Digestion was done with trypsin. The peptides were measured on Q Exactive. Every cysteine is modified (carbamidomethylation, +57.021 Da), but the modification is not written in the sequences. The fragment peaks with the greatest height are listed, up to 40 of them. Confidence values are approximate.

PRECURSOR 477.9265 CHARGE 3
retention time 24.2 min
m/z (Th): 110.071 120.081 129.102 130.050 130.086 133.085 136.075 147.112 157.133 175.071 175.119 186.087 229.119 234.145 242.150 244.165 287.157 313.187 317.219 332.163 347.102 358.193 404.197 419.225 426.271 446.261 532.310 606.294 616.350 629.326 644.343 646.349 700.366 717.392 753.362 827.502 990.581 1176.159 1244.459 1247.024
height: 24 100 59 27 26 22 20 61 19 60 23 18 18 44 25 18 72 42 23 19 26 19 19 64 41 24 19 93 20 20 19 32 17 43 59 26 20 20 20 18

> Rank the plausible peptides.
* IQALM[+15.9949]AAANIGQSK	almost certain

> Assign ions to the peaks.
y1-H2O at 129.10 | y1-NH3 at 130.09 | y1 at 147.11 | y2 at 234.15 | b2 at 242.15 | b3 at 313.19 | ALM[+15.9949] internal at 332.16 | y4 at 419.23 | b4 at 426.27 | y5 at 532.31 | a6 at 616.35 | y6-NH3 at 629.33 | b6 at 644.34 | y6 at 646.35 | y7-NH3 at 700.37 | y7 at 717.39